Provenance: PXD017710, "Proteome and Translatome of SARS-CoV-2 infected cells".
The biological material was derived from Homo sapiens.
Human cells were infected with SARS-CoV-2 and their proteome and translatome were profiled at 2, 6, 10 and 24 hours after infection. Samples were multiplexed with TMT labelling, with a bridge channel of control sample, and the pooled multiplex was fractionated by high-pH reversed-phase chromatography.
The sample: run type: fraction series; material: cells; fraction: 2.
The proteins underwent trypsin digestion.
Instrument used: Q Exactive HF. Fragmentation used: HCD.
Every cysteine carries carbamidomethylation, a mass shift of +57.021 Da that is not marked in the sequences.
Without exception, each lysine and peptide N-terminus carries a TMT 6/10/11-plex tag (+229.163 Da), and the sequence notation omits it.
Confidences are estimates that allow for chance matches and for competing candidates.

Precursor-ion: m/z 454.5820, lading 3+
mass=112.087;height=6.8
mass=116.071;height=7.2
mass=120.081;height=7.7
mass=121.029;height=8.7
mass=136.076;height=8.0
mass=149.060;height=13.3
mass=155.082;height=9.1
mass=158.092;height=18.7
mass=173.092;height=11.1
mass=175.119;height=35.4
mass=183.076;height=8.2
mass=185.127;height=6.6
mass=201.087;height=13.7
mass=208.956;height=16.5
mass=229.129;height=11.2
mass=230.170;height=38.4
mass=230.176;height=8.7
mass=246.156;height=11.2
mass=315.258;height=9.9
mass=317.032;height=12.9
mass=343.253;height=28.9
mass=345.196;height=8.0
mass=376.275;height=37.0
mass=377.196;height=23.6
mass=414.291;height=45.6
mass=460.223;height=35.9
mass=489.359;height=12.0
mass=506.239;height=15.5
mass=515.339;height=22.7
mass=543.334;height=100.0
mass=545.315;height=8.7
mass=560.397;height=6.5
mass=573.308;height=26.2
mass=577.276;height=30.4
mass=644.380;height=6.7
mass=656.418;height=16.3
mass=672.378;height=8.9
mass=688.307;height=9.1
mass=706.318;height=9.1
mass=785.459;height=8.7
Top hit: IAEIEAEMAR
Confidence: 99%
Elemental formula: C55[13C]4H101N14[15N]O19S; Theoretical neutral mass: 1360.7223 Da; Cleavages seen: 9 of 9; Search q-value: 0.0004; From protein: Developmentally-regulated GTP-binding protein 1 (DRG1, Q9Y295); Residues: 8-17; Organism: Homo sapiens; Observed mass: 1360.724 Da; Order not fixed by the main ion series: none
Peak identities:
imm(R-NH3)	112.087
y1-NH3	158.092
int AE-CO	173.092
y1	175.119
int AE-H2O	183.076
int AE	201.087
y2-NH3	229.129
intact tag	230.170
y2	246.156
a1	315.258
b1	343.253
y3	377.196
b2	414.291
y4	506.239
a3	515.339
b3	543.334
y5	577.276
b4	656.418
y6-H2O	688.307
y6	706.318
b5	785.459